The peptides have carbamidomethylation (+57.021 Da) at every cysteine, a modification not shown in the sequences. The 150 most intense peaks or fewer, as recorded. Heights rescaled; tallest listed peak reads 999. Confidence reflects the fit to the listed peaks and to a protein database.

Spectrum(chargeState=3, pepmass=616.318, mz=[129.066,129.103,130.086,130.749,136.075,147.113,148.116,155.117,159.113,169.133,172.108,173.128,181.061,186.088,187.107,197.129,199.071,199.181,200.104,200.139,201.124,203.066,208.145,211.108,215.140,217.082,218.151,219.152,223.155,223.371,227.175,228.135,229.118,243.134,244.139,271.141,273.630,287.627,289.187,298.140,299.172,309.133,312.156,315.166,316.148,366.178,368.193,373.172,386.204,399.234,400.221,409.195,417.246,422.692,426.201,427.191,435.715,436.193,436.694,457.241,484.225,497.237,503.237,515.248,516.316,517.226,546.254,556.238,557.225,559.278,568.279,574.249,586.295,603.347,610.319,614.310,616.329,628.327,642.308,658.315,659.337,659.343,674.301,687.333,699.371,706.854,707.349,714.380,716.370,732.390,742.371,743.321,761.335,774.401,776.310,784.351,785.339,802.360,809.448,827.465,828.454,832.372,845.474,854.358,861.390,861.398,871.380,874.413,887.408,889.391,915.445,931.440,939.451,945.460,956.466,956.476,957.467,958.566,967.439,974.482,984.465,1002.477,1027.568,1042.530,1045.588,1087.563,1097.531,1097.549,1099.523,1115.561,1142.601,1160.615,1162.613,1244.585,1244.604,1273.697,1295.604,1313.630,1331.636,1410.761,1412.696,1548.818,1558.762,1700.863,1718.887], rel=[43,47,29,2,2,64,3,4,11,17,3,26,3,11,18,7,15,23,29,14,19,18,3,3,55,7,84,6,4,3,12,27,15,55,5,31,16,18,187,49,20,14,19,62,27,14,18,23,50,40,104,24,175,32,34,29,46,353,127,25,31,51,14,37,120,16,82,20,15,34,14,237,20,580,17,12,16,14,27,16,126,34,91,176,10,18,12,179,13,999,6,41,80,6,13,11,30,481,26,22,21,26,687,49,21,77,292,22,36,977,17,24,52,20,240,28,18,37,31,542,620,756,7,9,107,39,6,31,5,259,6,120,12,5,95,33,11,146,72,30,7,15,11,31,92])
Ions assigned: y1 at 147.11; y2 at 218.15; y3 at 289.19; y4 at 417.25; y5 at 516.32; y6 at 603.35; y7 at 732.39; y8 at 845.47; y9 at 958.57; y10 at 1045.59; y11 at 1160.62; y12 at 1273.70; y13 at 1410.76; y16 at 1718.89; b2 at 129.07; b3 at 186.09; b6 at 574.25; b6(2+) at 287.63; b7 at 687.33; b8 at 802.36; b9 at 889.39; b10 at 1002.48; b11 at 1115.56; b12 at 1244.60; b13 at 1331.64; b15 at 1558.76; y1-H2O at 129.10; y1-NH3 at 130.09; y2-H2O at 200.14; y2-NH3 at 201.12; y4-H2O at 399.23; y4-NH3 at 400.22; y7-H2O at 714.38; y8-H2O at 827.47; y8-NH3 at 828.45; y11-H2O at 1142.60; b6-H2O at 556.24; b6-NH3 at 557.23; b8-H2O at 784.35; b8-NH3 at 785.34; b9-H2O at 871.38; b9-H2O(2+) at 436.19; b10-H2O at 984.47; b11-H2O at 1097.55; b13-H2O at 1313.63; b14-H2O at 1412.70; b14-H2O(2+) at 706.85; a6 at 546.25; a7 at 659.34; a9 at 861.40; a10 at 974.48; a11 at 1087.56; parent-H2O(3+) at 610.32; int(SV-CO) at 159.11; int(QA-CO) at 172.11; int(SV) at 187.11; int(ES-H2O) at 199.07; int(LL-CO) at 199.18; int(QA) at 200.10; int(DS) at 203.07; int(LE-CO) at 215.14; int(ES) at 217.08; int(LL) at 227.18; int(VQ) at 228.14; int(ID) at 229.12; int(LE) at 243.13; int(QAA) at 271.14; int(IDS-H2O) at 298.14; int(VQA) at 299.17; int(GNH) at 309.13; int(SVQ) at 315.17; int(IDS) at 316.15; int(HID) at 366.18; int(SVQA) at 386.20; int(HHID) at 503.24; y1 M+1 at 148.12; y2 M+1 at 219.15; int(LE) M+1 at 244.14; b9-H2O(2+) M+1 at 436.69
Proposed peptides:
#1 GAGNHHIDSLLESVQAAK | almost certain, 99%
Chemical formula: C78H127N25O27
Monoisotopic mass: 1845.9333 Da
Share of listed intensity explained: 86%
Cleavages seen: 15 of 17
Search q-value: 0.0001
Species: Trichoplusia ni
Precursor neutral mass: 1845.932 Da
Stretches of unproven order: G1-A2, N4-H5

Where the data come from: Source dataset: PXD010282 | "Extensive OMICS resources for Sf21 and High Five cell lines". The study's record names Spodoptera frugiperda and Trichoplusia ni. Digested with trypsin. Fragments with a clear isotope pattern were recalculated as singly charged ions.